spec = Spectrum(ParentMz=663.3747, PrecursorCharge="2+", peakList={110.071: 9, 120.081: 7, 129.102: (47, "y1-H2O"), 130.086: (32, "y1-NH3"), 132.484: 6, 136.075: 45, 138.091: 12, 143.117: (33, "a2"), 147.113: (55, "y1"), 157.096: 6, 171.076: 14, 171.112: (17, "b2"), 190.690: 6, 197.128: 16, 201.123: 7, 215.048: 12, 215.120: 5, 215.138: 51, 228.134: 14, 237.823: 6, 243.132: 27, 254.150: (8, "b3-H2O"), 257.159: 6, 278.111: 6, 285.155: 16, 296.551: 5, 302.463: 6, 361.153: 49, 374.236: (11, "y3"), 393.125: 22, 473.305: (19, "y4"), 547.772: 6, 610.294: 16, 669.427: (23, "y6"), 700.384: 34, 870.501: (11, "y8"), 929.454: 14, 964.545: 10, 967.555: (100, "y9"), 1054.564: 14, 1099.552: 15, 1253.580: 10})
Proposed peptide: GITSPSNPVVNLK
Probability correct: 99%
Close rivals: none
Modifications: none
Bond coverage: 7 of 12
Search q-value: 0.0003
Protein: Gliding motility-associated C-terminal domain-containing protein (SAMN05444388_10513, A0A1M5NHH2)
Residues: 244-256
Observed mass: 1324.735 Da
Residues whose order the peaks leave open: G1-I2, T3-S4, S6-N7, P8-V9, N11-L12

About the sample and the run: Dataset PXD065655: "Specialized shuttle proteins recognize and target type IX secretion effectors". Sampled organism(s): Flavobacterium johnsoniae. Recorded for this sample: strain: CJ1827 (streptomycin-resistant derivative of ATCC 17061); material: cell lysate; medium: Casitone Yeast Extract (CYE); extract: anti-GFP co-immunoprecipitation after DSSO cross-linking. The proteins underwent trypsin digestion. Source instrument: Q Exactive Plus. The software merged each recognised isotope cluster into one peak at charge 1.